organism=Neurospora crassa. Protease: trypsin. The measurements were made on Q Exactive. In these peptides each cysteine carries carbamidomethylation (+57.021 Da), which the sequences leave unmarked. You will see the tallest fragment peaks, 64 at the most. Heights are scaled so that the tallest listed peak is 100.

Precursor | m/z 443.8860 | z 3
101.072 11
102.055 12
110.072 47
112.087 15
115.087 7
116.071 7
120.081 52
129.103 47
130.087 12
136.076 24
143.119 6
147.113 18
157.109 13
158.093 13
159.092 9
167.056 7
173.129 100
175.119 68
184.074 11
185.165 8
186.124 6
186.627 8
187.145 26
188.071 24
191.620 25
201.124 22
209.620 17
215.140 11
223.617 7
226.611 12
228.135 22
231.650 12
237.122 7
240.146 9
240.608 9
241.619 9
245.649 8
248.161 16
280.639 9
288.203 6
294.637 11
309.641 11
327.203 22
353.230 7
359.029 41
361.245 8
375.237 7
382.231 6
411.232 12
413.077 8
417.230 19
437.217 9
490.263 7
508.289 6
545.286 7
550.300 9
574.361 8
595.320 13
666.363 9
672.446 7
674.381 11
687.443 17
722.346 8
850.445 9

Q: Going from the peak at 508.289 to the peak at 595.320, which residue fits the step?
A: The residue matching the gap of 87.031 is serine (S), residue mass 87.032.

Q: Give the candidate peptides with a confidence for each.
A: RRS[+79.9663]PSASSFVR, very strong

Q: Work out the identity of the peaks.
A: 175.119 y1; 120.081 imm F; 191.620 b3-H3PO4++; 112.087 imm R-NH3; 158.093 y1-NH3; 595.320 y5; 157.109 b2++; 411.232 prec-H3PO4+++; 240.146 b4-H3PO4++; 240.608 b3++; 666.363 y6; 850.445 y8; 382.231 b3-H3PO4; 508.289 y4

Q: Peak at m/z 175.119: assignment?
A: The peak at m/z 175.119 belongs to y1, i.e. the last residue (R), charge 1+.

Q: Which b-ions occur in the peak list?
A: b2 and b3.

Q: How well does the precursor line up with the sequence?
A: That is an error of +0.8 ppm, since the calculated m/z is 443.8856.